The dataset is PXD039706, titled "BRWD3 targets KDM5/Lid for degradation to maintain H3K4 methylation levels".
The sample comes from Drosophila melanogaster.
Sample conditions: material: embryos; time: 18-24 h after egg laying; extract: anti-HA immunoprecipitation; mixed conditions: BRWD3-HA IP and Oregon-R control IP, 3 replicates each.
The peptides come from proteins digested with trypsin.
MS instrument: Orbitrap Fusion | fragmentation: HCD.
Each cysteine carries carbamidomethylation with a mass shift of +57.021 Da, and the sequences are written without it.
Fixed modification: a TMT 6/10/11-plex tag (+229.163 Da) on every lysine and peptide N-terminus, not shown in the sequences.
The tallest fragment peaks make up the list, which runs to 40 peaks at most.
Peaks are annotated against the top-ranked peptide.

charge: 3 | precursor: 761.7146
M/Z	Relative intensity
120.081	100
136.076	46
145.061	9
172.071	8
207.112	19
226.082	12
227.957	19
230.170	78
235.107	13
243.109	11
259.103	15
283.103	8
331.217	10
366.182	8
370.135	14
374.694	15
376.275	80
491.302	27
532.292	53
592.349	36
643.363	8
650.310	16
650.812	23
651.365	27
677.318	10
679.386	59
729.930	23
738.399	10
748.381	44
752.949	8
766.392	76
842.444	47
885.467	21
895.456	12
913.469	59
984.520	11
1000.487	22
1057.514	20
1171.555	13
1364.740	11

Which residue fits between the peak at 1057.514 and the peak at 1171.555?
The gap comes to 114.041. The residue that fits is asparagine (N), residue mass 114.043.

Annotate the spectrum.
120.081 -> immonium F; 136.076 -> immonium Y; 145.061 -> internal SG; 172.071 -> internal GN; 207.112 -> internal FS-CO; 230.170 -> intact tag; 235.107 -> internal FS; 243.109 -> internal NQ; 259.103 -> internal SGN; 331.217 -> b1; 376.275 -> y1; 491.302 -> y2; 532.292 -> b3; 592.349 -> y3; 679.386 -> y4; 738.399 -> a5; 748.381 -> b5-H2O; 766.392 -> b5; 842.444 -> y5; 885.467 -> a6; 895.456 -> b6-H2O; 913.469 -> b6; 984.520 -> y7; 1000.487 -> b7; 1057.514 -> b8; 1171.555 -> b9

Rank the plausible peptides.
{"TSNFSFSGNQAAYSTDK": "99%"}

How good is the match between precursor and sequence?
Taking 761.7146 as the calculated m/z, the error equals -0.1 ppm.